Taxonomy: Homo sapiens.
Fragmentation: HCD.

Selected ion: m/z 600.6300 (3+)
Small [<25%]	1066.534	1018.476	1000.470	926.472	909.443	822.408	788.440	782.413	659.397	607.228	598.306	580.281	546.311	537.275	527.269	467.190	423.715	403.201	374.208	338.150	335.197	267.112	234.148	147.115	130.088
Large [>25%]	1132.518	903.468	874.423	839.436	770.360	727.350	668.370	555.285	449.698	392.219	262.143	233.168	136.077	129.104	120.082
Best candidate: FIEHAEFSGNLYGTSK, probability 0.99
Theoretical neutral mass: 1798.8526 Da
Intensity explained: 79%
Cleavages seen: 13 of 15
Protein's organism: Homo sapiens
Residues the ladder does not order: F1-I2, E3-H4
Interpreted peaks: 147.115 -> y1 +K; 234.148 -> y2 +S; 335.197 -> y3 +T; 392.219 -> y4 +G; 555.285 -> y5 +Y; 668.370 -> y6 +L; 782.413 -> y7 +N; 839.436 -> y8 +G; 926.472 -> y9 +S; 537.275 -> y10²⁺ +F; 770.360 -> y14²⁺; 527.269 -> b4; 598.306 -> b5 +A; 727.350 -> b6 +E; 874.423 -> b7 +F; 1018.476 -> b9 +SG; 1132.518 -> b10 +N; 129.104 -> y1-H2O; 130.088 -> y1-NH3; 374.208 -> y4-H2O; 822.408 -> y8-NH3; 909.443 -> y9-NH3; 1000.470 -> b9-H2O; 233.168 -> a2; 267.112 -> internal-EH; 338.150 -> internal-EHA; 120.082 -> imm. F; 136.077 -> imm. Y